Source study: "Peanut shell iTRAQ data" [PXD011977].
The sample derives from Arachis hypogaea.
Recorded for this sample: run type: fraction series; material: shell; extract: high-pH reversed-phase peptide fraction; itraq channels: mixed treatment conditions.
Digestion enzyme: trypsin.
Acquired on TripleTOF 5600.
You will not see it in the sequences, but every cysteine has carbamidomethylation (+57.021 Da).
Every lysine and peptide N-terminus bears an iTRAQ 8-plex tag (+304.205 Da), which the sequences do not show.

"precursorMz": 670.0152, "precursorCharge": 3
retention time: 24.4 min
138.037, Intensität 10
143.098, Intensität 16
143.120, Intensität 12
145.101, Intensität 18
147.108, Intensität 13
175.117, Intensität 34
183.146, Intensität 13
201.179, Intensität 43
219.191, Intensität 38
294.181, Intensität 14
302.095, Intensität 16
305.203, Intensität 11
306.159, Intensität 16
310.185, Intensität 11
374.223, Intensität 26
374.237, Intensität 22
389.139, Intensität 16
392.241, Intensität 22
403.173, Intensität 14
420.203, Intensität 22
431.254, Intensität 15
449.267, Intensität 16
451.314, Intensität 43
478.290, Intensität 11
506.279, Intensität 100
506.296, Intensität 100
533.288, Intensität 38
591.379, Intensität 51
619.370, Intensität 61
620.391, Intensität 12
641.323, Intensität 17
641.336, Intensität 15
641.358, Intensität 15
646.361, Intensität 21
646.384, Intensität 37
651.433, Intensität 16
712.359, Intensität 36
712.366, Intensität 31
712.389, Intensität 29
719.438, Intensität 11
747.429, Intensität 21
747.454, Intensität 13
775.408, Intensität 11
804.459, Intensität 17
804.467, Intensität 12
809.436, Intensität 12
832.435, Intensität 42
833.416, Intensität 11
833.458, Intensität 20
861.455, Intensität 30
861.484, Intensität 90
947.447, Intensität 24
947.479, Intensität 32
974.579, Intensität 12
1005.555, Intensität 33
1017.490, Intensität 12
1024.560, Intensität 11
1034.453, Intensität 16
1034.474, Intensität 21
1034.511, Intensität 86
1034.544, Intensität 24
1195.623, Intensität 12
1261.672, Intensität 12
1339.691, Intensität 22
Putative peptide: SGGIQGGISN(+0.98)GEIINMR
Estimated confidence: very strong
Modified residues: deamidation on N10 | Calculated monoisotopic mass: 2007.0362 Da | Error: -6.2 ppm | Share of listed intensity explained: 44% | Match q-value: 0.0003
Explained peaks:
b3: 506.30
b7: 861.48
y9: 1034.51
b4: 619.37
a4: 591.38
y7: 832.44
y4: 533.29
y1: 175.12
y8: 947.45
b1: 392.24
y3: 420.20
b5: 747.43
y5: 646.36
b6: 804.46
b2: 449.27
y2: 306.16
b2-18: 431.25
y3-17: 403.17
a3: 478.29
a5: 719.44
y6: 775.41